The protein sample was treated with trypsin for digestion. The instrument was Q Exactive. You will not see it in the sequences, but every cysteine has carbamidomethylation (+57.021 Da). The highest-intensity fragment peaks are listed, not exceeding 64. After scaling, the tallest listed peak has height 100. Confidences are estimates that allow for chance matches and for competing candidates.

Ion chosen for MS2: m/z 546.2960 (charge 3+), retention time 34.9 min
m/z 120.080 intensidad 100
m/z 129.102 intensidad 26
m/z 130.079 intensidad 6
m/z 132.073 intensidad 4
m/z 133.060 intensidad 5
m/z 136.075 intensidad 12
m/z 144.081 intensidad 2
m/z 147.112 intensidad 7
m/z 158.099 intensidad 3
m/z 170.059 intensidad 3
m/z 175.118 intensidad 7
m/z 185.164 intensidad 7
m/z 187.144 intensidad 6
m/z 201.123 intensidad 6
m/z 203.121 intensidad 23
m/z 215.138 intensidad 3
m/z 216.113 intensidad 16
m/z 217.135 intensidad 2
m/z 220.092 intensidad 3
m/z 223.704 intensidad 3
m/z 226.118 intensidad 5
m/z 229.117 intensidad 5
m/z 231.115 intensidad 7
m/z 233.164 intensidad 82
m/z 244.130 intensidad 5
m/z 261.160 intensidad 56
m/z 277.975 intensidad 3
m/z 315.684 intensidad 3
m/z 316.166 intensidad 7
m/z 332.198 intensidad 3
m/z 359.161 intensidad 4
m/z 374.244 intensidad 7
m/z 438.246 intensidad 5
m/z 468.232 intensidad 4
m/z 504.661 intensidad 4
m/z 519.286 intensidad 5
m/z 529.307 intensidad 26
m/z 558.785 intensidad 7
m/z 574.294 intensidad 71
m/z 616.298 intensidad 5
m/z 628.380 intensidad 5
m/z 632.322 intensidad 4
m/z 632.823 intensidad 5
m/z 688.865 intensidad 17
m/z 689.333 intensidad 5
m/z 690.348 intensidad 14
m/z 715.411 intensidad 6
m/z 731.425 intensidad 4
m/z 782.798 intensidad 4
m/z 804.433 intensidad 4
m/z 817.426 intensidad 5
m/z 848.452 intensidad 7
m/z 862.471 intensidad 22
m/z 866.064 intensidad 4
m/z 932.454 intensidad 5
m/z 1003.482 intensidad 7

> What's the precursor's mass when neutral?
Multiplying (m/z − 1.00728) by 3 gives a neutral mass of 1635.866 Da.

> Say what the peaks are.
- 175.118: y1+ +R
- 574.294: y5+
- 689.333: y6+ +D
- 817.426: y7+ +K
- 932.454: y8+ +D
- 1003.482: y9+ +A
- 558.785: y10++ +L
- 632.322: y11++ +F
- 688.865: y12++ +L
- 261.160: b2+ +FL
- 374.244: b3+ +L
- 233.164: a2+
- 244.130: DK internal
- 332.198: FLA internal
- 120.080: immonium F
- 632.823: y11++ M+1

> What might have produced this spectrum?
FLLFLADKDPSTNR
Confidence: 99%
Alternatives: none found

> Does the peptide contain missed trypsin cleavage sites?
1 (after K8).